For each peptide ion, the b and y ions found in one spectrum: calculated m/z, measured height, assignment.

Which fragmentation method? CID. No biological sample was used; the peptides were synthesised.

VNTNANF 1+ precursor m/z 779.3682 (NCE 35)
280.129 / 3% "y2"
315.166 / 2% "b3"
351.166 / 2% "y3"
429.209 / 11% "b4"
465.209 / 17% "y4"
500.246 / 60% "b5"
566.257 / 30% "y5"
614.289 / 100% "b6"
680.300 / 3% "y6"

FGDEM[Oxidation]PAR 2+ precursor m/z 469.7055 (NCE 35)
175.119 / 10% "y1"
205.097 / 20% "b2"
245.626 / 7% "y4++"
246.156 / 3% "y2"
310.147 / 2% "y5++"
320.124 / 30% "b3"
343.209 / 100% "y3"
367.661 / 12% "y6++"
396.171 / 4% "y7++"
449.167 / 26% "b4"
490.244 / 53% "y4"
596.202 / 31% "b5"
619.287 / 34% "y5"
734.314 / 57% "y6"
764.292 / 8% "b7"
791.335 / 45% "y7"

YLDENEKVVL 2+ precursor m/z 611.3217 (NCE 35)
231.170 / 16% "y2"
277.155 / 10% "b2"
330.239 / 2% "y3"
392.182 / 6% "b3"
458.334 / 4% "y4"
473.248 / 3% "y8++"
496.240 / 46% "b8++"
521.224 / 6% "b4"
529.790 / 1% "y9++"
545.774 / 100% "b9++"
587.376 / 5% "y5"
635.267 / 2% "b5"
701.419 / 8% "y6"
764.310 / 12% "b6"
830.462 / 5% "y7"
892.405 / 11% "b7"
945.489 / 38% "y8"
991.473 / 89% "b8"
1090.542 / 35% "b9"

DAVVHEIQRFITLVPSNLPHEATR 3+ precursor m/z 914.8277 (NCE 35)
412.225 / 2% "y7++"
524.780 / 2% "b9++"
561.289 / 10% "y10++"
598.315 / 10% "b10++"
610.823 / 1% "y11++"
613.305 / 1% "y5"
651.310 / 2% "b6"
654.857 / 11% "b11++"
705.380 / 25% "b12++"
710.358 / 14% "y6"
761.922 / 39% "b13++"
764.394 / 3% "b7"
811.457 / 60% "b14++"
823.442 / 3% "y7"
859.983 / 2% "b15++"
892.452 / 7% "b8"
903.499 / 2% "b16++"
937.485 / 3% "y8"
960.521 / 2% "b17++"
990.045 / 1% "y17++"
1017.063 / 7% "b18++"
1024.517 / 3% "y9"
1046.587 / 3% "y18++"
1111.108 / 3% "y19++"
1121.570 / 100% "y10"
1134.118 / 2% "b20++"
1179.637 / 5% "y20++"
1198.640 / 2% "b21++"
1220.638 / 7% "y11"
1229.172 / 1% "y21++"
1284.682 / 1% "b23++"
1308.706 / 2% "b11"
1333.722 / 2% "y12"
1434.770 / 3% "y13"
1522.838 / 2% "b13"
1621.906 / 6% "b14"

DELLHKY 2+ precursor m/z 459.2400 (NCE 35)
182.081 / 31% "y1"
245.077 / 100% "b2"
280.663 / 1% "y4++"
310.176 / 51% "y2"
337.205 / 23% "y5++"
358.161 / 52% "b3"
368.703 / 5% "b6++"
401.727 / 64% "y6++"
447.235 / 72% "y3"
471.245 / 5% "b4"
560.319 / 70% "y4"
608.304 / 34% "b5"
673.403 / 80% "y5"
736.399 / 43% "b6"

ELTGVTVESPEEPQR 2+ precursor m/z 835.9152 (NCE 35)
400.230 / 38% "y3"
401.203 / 10% "b4"
500.271 / 16% "b5"
529.273 / 15% "y4"
586.283 / 2% "y10++"
601.319 / 8% "b6"
658.315 / 4% "y5"
664.328 / 27% "y12++"
700.388 / 17% "b7"
714.852 / 13% "y13++"
755.368 / 84% "y6"
771.394 / 2% "y14++"
842.400 / 52% "y7"
916.462 / 21% "b9"
971.443 / 100% "y8"
1070.511 / 32% "y9"
1142.558 / 4% "b11"
1171.559 / 86% "y10"
1270.627 / 4% "y11"
1271.600 / 21% "b12"
1327.649 / 6% "y12"
1428.697 / 1% "y13"
1496.712 / 2% "b14"

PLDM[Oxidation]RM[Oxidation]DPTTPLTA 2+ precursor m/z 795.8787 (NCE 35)
326.171 / 6% "b3"
401.239 / 62% "y4"
446.189 / 2% "b7++"
473.206 / 2% "b4"
502.287 / 12% "y5"
545.239 / 2% "b9++"
559.779 / 3% "y10++"
595.763 / 9% "b10++"
603.335 / 4% "y6"
629.308 / 4% "b5"
644.289 / 13% "b11++"
690.810 / 4% "y12++"
700.388 / 100% "y7"
747.352 / 8% "y13++"
751.355 / 98% "b13++"
776.343 / 6% "b6"
815.415 / 1% "y8"
891.370 / 77% "b7"
962.450 / 4% "y9"
988.423 / 2% "b8"
1089.470 / 19% "b9"
1118.551 / 2% "y10"
1190.518 / 78% "b10"
1265.586 / 6% "y11"
1380.613 / 4% "y12"
1400.655 / 2% "b12"

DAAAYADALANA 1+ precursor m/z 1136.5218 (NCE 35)
492.209 / 4% "b5"
563.246 / 7% "b6"
574.283 / 3% "y6"
645.320 / 4% "y7"
678.273 / 9% "b7"
749.310 / 21% "b8"
808.384 / 5% "y8"
862.394 / 88% "b9"
879.421 / 2% "y9"
933.431 / 100% "b10"
950.458 / 3% "y10"
1021.495 / 1% "y11"
1047.474 / 60% "b11"

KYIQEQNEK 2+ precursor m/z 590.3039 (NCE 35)
276.155 / 3% "y2"
292.166 / 9% "b2"
331.679 / 2% "b5++"
388.183 / 7% "y6++"
390.198 / 9% "y3"
405.250 / 15% "b3"
444.725 / 3% "y7++"
452.730 / 2% "b7++"
517.251 / 10% "b8++"
518.257 / 19% "y4"
526.256 / 9% "y8++"
533.308 / 8% "b4"
647.299 / 27% "y5"
662.351 / 12% "b5"
775.358 / 48% "y6"
790.409 / 5% "b6"
888.442 / 86% "y7"
904.452 / 7% "b7"
1033.495 / 22% "b8"
1051.505 / 100% "y8"

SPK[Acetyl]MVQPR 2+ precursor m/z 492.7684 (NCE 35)
175.119 / 9% "y1"
185.092 / 5% "b2"
243.623 / 8% "b4++"
272.172 / 85% "y2"
293.157 / 2% "b5++"
315.673 / 2% "y5++"
355.198 / 40% "b3"
357.186 / 5% "b6++"
400.230 / 100% "y3"
400.726 / 15% "y6++"
405.713 / 2% "b7++"
449.252 / 46% "y7++"
486.238 / 36% "b4"
499.299 / 55% "y4"
585.307 / 33% "b5"
630.339 / 79% "y5"
713.365 / 44% "b6"
800.445 / 25% "y6"
810.418 / 5% "b7"